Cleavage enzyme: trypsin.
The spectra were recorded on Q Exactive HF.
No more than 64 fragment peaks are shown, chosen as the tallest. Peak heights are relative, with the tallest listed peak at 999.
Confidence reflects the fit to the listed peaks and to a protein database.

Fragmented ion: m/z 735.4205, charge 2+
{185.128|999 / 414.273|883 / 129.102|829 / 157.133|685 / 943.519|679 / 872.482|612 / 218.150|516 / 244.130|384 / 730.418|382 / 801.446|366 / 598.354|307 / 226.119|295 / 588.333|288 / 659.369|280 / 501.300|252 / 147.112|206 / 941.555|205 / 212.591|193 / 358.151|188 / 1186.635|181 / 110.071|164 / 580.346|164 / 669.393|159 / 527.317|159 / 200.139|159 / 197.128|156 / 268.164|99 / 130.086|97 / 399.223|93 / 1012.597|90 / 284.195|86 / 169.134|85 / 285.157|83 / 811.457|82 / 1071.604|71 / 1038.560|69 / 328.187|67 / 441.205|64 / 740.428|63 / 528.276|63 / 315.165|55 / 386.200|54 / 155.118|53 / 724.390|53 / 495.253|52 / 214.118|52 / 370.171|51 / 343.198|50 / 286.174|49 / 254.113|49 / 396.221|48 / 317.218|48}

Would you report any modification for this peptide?
The answer is no.

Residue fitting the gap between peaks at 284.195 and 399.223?
A difference of 115.028 is observed; it matches aspartate (D), residue mass 115.027.

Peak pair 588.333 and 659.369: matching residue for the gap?
The step is 71.036; alanine (A) has residue mass 71.037 and matches it.

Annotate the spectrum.
129.102  y1-H2O
130.086  y1-NH3
147.112  y1
157.133  a2
169.134  internal PV-CO
185.128  b2
197.128  internal PV
200.139  y2-H2O
214.118  internal AAA
218.150  y2
244.130  internal DK
268.164  internal PVA
284.195  b3
285.157  internal AAAA
315.165  internal DKA
317.218  y3
328.187  internal LVD
343.198  internal VDK
386.200  internal DKAA
399.223  b4
414.273  y4
501.300  y5
527.317  b5
580.346  b6-H2O
588.333  y6
598.354  b6
659.369  y7
669.393  b7
730.418  y8
740.428  b8
801.446  y9
811.457  b9
872.482  y10
943.519  y11
1038.560  b12-H2O
1071.604  y12
1186.635  y13

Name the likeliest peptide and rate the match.
ALVDKAAAAASSPVAK - confident

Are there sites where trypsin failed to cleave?
1 left uncut: after K5.